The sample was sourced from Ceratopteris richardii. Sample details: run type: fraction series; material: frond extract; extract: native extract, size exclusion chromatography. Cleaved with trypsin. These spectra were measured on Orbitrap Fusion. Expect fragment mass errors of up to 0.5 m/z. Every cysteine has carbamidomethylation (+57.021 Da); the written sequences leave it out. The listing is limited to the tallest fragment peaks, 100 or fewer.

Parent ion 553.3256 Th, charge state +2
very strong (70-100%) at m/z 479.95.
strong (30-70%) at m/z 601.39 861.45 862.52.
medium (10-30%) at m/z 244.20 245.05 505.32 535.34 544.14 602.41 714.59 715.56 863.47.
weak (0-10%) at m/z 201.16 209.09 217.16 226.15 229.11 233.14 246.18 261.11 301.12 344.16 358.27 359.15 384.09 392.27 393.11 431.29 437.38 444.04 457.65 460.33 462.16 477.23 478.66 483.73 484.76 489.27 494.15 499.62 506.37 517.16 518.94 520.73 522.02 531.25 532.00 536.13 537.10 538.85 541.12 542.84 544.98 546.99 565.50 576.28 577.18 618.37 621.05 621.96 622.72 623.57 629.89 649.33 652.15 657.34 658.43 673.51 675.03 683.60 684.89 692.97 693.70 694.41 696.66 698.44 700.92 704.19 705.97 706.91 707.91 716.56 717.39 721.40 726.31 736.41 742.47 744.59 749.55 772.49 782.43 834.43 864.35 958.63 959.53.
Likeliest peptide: FPFLPFIPK
Estimated confidence: 99%
Modifications: none; Chemical formula: C60H84N10O10; Monoisotopic mass: 1104.6372 Da; Precursor mass error: -0.5 ppm; Bonds covered: 7 of 8; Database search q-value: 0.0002; Protein match: Lipocalin/cytosolic fatty-acid binding domain-containing protein (KP509_12G059300, A0A8T2TM79); Taxon: Ceratopteris richardii; Precursor neutral mass: 1104.637 Da; Stretches of unproven order: F6-I7
Peak annotations:
217.16: a2
226.15: y2-H2O
244.20: y2
392.27: b3
393.11: b3 13C
431.29: y7++
477.23: a4
479.95: y8++
505.32: b4
544.14: parent-H2O++
601.39: y5
602.41: b5
714.59: y6
861.45: y7
958.63: y8
959.53: b8